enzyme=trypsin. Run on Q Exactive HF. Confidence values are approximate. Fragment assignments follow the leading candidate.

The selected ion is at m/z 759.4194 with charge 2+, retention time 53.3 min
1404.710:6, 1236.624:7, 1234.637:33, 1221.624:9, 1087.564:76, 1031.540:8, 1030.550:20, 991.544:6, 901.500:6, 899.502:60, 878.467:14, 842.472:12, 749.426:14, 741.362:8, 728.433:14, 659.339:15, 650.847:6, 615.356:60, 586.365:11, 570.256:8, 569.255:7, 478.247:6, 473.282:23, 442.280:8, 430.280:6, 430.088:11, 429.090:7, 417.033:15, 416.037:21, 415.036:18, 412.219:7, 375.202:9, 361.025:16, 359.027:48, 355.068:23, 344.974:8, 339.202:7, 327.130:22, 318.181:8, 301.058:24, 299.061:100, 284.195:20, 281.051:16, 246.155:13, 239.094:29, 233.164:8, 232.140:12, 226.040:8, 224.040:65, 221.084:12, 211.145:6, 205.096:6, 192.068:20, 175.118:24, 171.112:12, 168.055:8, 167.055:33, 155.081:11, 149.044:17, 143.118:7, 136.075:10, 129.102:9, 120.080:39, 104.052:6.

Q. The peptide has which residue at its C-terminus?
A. The residue is arginine (R).

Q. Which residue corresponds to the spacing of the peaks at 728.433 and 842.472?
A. The interval measures 114.039 and matches asparagine (N), residue mass 114.043.

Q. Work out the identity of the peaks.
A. 175.118 -> y1 +R | 246.155 -> y2 +A | 430.280 -> y4 +AI | 615.356 -> y6 +GQ | 728.433 -> y7 +I | 842.472 -> y8 +N | 899.502 -> y9 +G | 1030.550 -> y10 +M | 1087.564 -> y11 +G | 1234.637 -> y12 +F | 171.112 -> b2 +IG | 284.195 -> b3 +I | 143.118 -> a2 | 318.181 -> internal GIF | 375.202 -> internal GIFG | 104.052 -> M immonium | 120.080 -> F immonium

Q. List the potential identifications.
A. IGIFGMGNIGQAIAR
ID confidence: 0.99
Alternatives: n/a

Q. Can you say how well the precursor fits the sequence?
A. m/z (calc) = 759.4165; error = +3.8 ppm.

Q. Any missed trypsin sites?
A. No.